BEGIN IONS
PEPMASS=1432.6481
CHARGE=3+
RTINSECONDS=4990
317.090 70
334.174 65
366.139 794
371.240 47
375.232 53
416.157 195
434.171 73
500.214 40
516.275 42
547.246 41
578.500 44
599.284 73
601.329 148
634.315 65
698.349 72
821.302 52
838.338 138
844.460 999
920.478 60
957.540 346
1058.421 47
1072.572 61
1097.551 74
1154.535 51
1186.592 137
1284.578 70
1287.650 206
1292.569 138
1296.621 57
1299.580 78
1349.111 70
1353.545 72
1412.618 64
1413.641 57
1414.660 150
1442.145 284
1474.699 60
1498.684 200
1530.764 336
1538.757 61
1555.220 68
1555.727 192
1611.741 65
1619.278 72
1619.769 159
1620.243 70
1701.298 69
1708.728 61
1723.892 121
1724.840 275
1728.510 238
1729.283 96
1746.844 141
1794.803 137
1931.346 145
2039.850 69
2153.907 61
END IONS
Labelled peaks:
y5	634.315
y7	844.460
y8	957.540
y9	1072.572
y10	1186.592
y11	1287.650
y13	1530.764
y15	1746.844
y21^2	1292.569
y22^2	1349.111
y23^2	1413.641
y24^2	1442.145
y25^2	1498.684
y26^2	1555.220
y27^2	1619.278
y29^2	1729.283
b3	334.174
b7	838.338
b9	1058.421
b11	1299.580
b7-NH3	821.302
int PIC(cam)E	500.214
int PIC(cam)EV	599.284
int PIC(cam)EVV	698.349
y26^2+i	1555.727
y27^2+i	1619.769
Call: AVYTC(cam)NEGYQLLGEINYREC(cam)DTDGWTNDIPIC(cam)EVVK selected as M+1 [leaning]; or AVYTC(cam)NEGYQ(deam)LLGEINYREC(cam)DTDGWTNDIPIC(cam)EVVK [doubtful]
Either deamidation, or the instrument picked a heavier isotope.
Species: Homo sapiens | Measured neutral mass: 4294.922 Da (M+1 peak)

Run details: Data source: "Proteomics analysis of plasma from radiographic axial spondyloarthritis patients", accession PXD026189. The sample originates from Homo sapiens. Protease: trypsin. Recorded on Q Exactive HF.